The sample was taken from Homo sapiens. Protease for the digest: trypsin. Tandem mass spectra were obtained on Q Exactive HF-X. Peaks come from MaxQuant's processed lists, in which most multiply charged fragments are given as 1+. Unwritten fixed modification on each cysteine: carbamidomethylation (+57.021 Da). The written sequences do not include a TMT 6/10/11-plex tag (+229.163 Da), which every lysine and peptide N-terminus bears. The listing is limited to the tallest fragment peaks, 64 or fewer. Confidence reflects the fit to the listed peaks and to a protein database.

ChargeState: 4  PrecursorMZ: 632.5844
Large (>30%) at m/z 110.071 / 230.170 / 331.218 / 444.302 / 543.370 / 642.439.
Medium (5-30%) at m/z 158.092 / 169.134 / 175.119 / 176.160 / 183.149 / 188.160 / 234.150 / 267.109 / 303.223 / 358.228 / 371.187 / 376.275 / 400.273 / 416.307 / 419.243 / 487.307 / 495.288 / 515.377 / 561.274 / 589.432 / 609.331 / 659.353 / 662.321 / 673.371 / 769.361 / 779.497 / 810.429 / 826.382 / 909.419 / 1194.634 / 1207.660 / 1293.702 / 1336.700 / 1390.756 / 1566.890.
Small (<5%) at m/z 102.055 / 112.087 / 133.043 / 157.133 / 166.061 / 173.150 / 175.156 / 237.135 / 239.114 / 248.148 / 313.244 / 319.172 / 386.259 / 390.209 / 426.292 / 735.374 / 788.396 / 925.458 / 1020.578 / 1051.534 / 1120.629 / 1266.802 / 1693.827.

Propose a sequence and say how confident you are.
{"QHNCGTPLPVSSEKDMIR": "firm, 99%"}

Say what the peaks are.
H immonium (110.071) | whole tag (230.170) | y10 (1390.756) | y1 (175.119) | b3 (609.331) | b6-H2O (909.419) | b1 (358.228) | b2 (495.288) | y8 (1194.634) | b5 (826.382) | y1-NH3 (158.092) | y3 (419.243) | b4 (769.361) | y9 (1293.702) | b2 2+ (248.148) | R-NH3 immonium (112.087) | E immonium (102.055) | y6 (1020.578) | C(cam) immonium (133.043)

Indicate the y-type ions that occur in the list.
y1, y3, y6, y8, y9 and y10.

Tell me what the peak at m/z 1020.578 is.
For m/z 1020.578, the assignment is y6: the last 6 residues (EKDMIR), charge 1+.

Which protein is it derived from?
Exocyst complex component 1 (EXOC1, Q9NV70), residues 563 to 580.